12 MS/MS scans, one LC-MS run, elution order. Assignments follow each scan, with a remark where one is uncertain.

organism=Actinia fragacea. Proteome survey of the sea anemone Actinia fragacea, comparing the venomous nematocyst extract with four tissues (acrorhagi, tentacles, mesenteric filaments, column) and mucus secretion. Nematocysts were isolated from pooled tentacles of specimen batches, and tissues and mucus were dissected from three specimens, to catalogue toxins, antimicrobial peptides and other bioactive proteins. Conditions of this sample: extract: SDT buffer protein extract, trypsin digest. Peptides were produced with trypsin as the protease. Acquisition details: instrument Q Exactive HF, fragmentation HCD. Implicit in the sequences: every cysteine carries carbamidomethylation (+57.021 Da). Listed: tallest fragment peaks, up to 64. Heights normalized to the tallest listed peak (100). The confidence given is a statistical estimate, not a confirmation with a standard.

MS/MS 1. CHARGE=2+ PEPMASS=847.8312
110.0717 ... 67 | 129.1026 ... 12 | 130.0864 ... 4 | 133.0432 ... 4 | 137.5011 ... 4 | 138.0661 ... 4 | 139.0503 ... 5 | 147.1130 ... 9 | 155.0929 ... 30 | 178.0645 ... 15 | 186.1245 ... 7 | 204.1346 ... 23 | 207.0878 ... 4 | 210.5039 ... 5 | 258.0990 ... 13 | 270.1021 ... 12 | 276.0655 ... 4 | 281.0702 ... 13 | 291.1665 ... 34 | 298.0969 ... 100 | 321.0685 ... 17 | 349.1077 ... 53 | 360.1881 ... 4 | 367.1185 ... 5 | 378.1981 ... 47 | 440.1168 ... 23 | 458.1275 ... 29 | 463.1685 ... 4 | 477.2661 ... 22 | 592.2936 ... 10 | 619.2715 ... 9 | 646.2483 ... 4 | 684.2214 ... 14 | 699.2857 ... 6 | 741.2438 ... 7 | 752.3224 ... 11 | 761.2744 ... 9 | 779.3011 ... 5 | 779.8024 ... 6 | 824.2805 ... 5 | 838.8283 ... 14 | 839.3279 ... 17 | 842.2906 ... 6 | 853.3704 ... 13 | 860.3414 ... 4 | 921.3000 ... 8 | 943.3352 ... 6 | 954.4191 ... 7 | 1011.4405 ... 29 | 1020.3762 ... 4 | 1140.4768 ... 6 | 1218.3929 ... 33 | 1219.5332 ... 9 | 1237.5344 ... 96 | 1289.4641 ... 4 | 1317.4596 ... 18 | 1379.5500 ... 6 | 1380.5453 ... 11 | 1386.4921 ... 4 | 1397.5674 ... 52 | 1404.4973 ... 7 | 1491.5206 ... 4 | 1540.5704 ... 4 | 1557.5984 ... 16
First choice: unidentified

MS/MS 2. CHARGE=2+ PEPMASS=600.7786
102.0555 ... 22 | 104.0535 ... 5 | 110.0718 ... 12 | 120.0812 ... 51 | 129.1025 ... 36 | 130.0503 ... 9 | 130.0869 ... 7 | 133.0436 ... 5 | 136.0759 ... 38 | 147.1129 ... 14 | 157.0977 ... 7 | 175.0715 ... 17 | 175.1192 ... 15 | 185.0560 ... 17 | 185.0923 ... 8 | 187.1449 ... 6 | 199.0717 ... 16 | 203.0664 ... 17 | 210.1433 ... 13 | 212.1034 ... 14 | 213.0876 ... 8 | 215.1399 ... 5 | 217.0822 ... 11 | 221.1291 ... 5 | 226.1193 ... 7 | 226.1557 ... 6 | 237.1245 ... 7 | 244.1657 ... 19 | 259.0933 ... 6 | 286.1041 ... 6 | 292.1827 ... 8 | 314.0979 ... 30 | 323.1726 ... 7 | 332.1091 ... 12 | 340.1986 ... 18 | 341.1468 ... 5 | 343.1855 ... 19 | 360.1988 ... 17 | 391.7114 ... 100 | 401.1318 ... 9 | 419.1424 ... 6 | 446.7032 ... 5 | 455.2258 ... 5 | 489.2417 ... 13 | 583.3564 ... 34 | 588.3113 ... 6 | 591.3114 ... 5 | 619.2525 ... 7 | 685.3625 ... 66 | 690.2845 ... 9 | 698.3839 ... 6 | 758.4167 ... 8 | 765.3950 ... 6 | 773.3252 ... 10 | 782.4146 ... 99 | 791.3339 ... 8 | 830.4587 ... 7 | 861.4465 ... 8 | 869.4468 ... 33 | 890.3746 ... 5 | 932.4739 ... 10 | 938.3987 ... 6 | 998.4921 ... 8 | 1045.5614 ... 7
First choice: DSESPPVEGQR
Probability correct: 99%
Close rivals: none close
Peak assignments: Imm-E (102.0555); internal SP-CO (157.0977); a2 (175.0715); y1 (175.1192); b2-H2O (185.0560); internal SP (185.0923); internal SE-H2O (199.0717); b2 (203.0664); internal SE (217.0822); b3-H2O (314.0979); b3 (332.1091); y6++ (343.1855); y3 (360.1988); y7++ (391.7114); b4-H2O (401.1318); b4 (419.1424); y4 (489.2417); y5 (588.3113); y6 (685.3625); y7-NH3 (765.3950); y7 (782.4146); y8 (869.4468); y9 (998.4921)

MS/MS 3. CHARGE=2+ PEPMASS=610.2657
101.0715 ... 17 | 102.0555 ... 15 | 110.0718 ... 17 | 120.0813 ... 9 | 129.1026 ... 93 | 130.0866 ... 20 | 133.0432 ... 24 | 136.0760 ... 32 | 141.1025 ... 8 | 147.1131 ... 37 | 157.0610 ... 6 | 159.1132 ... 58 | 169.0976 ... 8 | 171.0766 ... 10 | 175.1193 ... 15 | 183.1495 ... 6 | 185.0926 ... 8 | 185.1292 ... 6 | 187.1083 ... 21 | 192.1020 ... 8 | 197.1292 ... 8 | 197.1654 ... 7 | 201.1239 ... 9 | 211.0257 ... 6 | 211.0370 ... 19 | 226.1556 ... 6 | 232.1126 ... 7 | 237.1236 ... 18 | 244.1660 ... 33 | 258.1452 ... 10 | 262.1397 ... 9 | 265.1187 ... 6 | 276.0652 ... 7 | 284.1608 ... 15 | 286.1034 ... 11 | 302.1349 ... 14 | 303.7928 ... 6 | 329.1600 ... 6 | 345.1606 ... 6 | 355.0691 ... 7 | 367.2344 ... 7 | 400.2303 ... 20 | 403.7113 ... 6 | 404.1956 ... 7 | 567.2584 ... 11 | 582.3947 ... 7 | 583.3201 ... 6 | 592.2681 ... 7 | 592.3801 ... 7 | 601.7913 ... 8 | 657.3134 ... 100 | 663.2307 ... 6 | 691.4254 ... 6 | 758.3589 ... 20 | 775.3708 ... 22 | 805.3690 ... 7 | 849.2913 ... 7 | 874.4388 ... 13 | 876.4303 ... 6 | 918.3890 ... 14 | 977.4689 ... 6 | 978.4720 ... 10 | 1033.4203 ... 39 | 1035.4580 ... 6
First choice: SVDCTPCPAGR
Probability correct: 95%
Close rivals: none close
Peak assignments: Imm-C(cam) (133.0432); a2 (159.1132); b2-H2O (169.0976); y1 (175.1193); b2 (187.1083); b3 (302.1349); y6++ (329.1600); y4 (400.2303); y6 (657.3134); y7 (758.3589); y8 (918.3890); y9 (1033.4203)

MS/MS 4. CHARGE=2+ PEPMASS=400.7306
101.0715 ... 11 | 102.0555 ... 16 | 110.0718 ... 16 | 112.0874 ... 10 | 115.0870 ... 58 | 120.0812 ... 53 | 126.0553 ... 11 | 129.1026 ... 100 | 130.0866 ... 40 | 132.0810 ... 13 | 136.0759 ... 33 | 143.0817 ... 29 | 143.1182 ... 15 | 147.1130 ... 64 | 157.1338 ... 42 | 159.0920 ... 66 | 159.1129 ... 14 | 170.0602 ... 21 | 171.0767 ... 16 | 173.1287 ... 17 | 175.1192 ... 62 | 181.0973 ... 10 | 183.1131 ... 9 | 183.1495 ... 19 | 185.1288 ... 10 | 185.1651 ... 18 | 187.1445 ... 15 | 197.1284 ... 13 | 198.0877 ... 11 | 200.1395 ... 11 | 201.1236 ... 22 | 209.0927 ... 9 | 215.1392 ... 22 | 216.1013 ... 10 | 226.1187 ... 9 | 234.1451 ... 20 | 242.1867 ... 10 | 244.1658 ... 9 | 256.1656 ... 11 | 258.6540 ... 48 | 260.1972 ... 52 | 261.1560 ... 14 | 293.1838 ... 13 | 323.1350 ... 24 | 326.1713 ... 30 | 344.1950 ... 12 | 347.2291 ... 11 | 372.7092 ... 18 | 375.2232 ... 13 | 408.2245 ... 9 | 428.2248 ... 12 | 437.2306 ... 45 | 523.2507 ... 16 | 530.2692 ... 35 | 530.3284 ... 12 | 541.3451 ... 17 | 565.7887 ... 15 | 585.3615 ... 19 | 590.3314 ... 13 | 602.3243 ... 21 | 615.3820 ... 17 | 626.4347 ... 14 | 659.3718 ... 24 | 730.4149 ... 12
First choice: QSPIDIK
Probability correct: 50%
Close rivals: none close
Peak assignments: a1 (101.0715); y1-H2O (129.1026); y1-NH3 (130.0866); y1 (147.1130); b2-H2O (198.0877); b2 (216.1013); y2-H2O (242.1867); y2 (260.1972); y5++ (293.1838); y3 (375.2232); b4-H2O (408.2245); b5-H2O (523.2507); y5 (585.3615)

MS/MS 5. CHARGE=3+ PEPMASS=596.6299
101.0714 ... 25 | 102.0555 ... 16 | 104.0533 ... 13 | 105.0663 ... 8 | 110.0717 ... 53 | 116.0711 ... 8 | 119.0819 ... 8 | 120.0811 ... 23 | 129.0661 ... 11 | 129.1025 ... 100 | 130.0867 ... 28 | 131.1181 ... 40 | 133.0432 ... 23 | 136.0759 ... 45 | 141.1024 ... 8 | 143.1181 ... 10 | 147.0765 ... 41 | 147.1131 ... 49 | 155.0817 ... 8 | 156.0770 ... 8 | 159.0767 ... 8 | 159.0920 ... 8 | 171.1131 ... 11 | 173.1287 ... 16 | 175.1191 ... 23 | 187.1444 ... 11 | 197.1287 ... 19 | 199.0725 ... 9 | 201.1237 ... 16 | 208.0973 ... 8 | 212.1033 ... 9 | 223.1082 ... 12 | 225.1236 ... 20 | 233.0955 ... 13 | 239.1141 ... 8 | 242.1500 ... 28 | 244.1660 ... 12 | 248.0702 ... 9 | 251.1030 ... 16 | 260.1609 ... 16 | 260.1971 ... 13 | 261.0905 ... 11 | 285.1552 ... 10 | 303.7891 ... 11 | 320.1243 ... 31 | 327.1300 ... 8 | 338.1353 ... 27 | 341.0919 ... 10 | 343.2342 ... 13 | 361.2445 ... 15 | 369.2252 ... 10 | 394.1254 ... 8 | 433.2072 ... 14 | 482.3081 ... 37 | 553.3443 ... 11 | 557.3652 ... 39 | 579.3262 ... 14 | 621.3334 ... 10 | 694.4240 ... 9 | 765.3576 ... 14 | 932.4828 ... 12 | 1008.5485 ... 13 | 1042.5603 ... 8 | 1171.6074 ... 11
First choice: LQQSCYGEQHPVTLK
Probability correct: 99%
Close rivals: none close
Peak assignments: Imm-Q (101.0714); Imm-E (102.0555); Imm-H (110.0717); y1-H2O (129.1025); y1-NH3 (130.0867); Imm-C(cam) (133.0432); Imm-Y (136.0759); y1 (147.1131); b2-NH3 (225.1236); b2 (242.1500); y2 (260.1971); y3-H2O (343.2342); y3 (361.2445); y5 (557.3652); y6 (694.4240); y13-NH3++ (765.3576); y9 (1008.5485); y10 (1171.6074)

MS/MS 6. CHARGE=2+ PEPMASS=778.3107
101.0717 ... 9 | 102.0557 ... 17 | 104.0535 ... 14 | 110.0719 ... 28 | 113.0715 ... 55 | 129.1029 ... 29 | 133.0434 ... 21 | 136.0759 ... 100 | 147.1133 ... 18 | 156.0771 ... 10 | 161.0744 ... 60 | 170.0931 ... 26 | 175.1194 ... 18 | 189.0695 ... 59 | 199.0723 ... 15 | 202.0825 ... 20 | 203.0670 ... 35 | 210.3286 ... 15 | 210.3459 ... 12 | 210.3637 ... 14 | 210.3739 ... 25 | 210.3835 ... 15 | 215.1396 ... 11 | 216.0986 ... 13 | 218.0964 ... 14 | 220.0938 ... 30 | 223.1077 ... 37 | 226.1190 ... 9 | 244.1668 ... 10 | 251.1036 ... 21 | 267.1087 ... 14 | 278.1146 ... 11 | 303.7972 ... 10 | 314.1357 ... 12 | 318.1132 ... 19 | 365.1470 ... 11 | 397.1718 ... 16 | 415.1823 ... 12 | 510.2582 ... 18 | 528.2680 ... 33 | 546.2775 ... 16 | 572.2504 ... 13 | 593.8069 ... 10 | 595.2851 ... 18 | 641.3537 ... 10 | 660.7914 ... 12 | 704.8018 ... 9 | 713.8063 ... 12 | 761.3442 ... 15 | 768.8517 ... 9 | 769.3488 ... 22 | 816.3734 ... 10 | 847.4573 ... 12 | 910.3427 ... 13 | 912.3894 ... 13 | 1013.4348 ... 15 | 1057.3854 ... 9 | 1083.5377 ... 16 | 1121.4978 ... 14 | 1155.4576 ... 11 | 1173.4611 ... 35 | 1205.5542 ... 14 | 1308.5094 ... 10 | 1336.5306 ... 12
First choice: no reliable match

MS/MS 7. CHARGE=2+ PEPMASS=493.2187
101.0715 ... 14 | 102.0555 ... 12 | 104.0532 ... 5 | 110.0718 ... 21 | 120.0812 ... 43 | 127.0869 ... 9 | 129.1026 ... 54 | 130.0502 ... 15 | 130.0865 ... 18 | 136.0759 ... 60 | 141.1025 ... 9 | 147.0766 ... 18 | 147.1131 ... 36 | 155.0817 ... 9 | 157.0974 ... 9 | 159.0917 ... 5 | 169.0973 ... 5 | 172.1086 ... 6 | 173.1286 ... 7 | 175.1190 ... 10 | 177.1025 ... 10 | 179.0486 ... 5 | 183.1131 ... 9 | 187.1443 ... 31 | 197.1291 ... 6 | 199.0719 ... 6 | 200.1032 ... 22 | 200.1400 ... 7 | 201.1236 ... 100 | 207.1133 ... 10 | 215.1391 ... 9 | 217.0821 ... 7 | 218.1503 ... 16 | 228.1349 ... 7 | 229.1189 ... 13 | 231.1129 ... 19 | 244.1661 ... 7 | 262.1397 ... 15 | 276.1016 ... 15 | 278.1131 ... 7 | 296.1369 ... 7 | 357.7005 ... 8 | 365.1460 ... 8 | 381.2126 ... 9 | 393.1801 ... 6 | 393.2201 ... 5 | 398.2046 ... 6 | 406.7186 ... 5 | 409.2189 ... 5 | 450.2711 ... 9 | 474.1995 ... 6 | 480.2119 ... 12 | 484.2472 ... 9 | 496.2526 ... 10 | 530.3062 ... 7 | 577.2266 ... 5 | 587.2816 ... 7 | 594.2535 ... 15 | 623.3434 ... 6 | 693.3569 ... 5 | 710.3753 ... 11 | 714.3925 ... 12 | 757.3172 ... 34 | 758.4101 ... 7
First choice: DLYNSMDK
Probability correct: 95%
Close rivals: none close
Peak assignments: Imm-M (104.0532); y1-H2O (129.1026); y1-NH3 (130.0865); Imm-Y (136.0759); y1 (147.1131); a2 (201.1236); b2 (229.1189); y2 (262.1397); internal YNS (365.1460); y3 (393.1801); y4 (480.2119); y5-NH3 (577.2266); y5 (594.2535); y6 (757.3172)

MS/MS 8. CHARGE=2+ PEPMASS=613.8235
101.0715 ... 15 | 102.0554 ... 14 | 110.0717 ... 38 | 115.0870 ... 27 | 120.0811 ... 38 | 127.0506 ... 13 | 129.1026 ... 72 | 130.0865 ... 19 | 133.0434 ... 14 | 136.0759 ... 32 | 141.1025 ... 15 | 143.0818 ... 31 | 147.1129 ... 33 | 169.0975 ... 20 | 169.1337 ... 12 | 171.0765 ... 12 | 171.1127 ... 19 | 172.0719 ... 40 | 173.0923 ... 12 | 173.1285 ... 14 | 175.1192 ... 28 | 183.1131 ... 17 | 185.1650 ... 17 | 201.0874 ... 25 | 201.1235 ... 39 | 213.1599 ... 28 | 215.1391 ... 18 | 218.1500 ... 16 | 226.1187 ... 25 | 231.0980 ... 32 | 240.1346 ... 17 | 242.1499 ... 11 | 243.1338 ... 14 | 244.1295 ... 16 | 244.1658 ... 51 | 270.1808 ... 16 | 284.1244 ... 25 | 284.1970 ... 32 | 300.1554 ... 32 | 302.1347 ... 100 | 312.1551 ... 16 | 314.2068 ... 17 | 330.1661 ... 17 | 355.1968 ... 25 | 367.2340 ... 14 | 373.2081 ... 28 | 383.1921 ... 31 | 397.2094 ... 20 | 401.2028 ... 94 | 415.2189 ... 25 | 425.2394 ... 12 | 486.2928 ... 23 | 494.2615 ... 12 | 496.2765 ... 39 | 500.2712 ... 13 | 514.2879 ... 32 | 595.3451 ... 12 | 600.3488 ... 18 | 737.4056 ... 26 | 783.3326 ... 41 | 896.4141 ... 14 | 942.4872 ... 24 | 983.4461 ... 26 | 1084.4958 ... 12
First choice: GNIDDLQVQPK
Probability correct: 70%
Close rivals: none close
Peak assignments: Imm-Q (101.0715); y1-H2O (129.1026); y1-NH3 (130.0865); y1 (147.1129); b2 (172.0719); y2 (244.1658); y3-NH3 (355.1968); y8 (942.4872)

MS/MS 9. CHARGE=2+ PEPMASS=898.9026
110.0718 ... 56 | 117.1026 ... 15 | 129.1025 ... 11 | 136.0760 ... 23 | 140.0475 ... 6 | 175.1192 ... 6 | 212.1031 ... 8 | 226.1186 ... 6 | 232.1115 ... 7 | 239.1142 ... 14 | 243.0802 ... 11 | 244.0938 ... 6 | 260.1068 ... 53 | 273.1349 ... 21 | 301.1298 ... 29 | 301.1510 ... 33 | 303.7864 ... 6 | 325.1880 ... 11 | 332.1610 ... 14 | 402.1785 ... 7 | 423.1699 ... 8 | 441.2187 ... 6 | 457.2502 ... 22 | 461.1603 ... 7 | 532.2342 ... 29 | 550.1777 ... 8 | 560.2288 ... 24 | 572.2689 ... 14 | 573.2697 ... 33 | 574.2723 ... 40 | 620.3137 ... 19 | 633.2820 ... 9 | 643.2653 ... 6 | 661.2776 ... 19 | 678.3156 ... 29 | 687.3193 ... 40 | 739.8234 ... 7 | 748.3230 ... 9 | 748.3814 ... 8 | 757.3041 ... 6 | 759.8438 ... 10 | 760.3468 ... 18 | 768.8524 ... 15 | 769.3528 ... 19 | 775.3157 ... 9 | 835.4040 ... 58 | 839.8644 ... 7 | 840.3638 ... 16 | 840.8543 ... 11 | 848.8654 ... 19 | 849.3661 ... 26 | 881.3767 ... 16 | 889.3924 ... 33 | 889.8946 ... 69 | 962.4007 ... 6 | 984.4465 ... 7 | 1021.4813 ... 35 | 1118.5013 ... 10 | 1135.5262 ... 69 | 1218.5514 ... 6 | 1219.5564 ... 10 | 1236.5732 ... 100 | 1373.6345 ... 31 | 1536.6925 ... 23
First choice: no peptide assigned

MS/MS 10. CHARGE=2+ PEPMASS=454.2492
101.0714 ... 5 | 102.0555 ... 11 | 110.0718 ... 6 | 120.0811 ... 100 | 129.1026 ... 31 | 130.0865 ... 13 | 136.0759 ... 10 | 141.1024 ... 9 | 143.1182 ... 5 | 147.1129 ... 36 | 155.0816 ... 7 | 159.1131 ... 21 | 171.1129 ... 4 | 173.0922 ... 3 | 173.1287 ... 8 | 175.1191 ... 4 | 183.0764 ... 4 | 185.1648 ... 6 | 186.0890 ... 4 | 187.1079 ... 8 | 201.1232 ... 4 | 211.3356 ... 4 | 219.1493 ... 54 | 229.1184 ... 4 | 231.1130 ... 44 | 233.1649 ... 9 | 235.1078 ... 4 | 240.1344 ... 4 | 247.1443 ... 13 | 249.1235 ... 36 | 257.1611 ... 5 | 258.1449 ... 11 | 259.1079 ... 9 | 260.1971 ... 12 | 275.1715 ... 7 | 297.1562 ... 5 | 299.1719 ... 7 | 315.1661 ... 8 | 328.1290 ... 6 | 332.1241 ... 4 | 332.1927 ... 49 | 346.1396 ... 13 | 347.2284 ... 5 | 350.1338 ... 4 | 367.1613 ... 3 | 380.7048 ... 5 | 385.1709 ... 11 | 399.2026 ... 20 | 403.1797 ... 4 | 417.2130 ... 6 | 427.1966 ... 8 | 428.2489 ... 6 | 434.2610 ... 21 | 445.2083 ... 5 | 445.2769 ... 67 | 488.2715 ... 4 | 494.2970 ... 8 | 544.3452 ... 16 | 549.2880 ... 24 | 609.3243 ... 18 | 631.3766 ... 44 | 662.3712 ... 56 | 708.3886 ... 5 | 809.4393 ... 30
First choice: EFSVLGQK
Probability correct: 99%
Close rivals: none close
Peak assignments: Imm-Q (101.0714); a1 (102.0555); Imm-F (120.0811); y1-H2O (129.1026); y1-NH3 (130.0865); internal LG-CO (143.1182); y1 (147.1129); internal SV-CO (159.1131); internal LG (171.1129); internal GQ (186.0890); internal SV (187.1079); internal FS (235.1078); a2 (249.1235); y2-H2O (257.1611); y2-NH3 (258.1449); b2-H2O (259.1079); y2 (275.1715); internal LGQ (299.1719); y3-NH3 (315.1661); y3 (332.1927); b3-H2O (346.1396); y4-NH3 (428.2489); b4-H2O (445.2083); y4 (445.2769); y5 (544.3452); y6 (631.3766)

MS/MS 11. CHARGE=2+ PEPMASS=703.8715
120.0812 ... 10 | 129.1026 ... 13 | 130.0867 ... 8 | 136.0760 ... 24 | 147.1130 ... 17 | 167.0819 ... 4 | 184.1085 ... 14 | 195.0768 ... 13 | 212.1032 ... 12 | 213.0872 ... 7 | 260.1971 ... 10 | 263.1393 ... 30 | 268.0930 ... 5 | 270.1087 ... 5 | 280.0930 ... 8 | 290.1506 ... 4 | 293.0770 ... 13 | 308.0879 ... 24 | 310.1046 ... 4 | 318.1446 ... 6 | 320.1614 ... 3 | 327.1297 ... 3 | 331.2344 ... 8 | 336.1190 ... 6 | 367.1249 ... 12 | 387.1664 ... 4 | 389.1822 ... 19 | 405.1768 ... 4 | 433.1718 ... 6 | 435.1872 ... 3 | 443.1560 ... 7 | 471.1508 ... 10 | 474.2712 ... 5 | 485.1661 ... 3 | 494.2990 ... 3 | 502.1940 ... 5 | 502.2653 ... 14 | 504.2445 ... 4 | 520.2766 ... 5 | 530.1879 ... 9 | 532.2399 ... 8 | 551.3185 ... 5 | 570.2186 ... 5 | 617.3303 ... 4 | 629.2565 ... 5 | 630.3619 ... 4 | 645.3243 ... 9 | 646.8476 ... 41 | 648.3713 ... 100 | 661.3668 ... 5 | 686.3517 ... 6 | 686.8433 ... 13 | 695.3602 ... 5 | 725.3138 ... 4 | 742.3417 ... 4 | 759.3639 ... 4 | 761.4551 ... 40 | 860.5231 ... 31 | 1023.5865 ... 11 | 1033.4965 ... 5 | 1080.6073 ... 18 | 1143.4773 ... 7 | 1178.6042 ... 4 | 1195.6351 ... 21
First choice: unassigned

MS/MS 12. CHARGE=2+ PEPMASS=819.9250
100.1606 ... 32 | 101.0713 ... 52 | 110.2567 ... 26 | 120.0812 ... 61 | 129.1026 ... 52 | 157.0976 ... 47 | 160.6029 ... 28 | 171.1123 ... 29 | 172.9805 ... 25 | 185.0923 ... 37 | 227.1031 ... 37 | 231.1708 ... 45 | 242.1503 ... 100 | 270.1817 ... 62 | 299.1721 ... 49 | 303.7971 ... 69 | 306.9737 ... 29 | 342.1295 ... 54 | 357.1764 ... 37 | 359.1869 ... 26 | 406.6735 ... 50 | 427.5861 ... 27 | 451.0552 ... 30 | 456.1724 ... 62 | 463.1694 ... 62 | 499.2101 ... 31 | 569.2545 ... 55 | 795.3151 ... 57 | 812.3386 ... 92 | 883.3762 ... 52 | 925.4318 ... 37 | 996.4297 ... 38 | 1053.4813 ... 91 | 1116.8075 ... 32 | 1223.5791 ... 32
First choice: no reliable match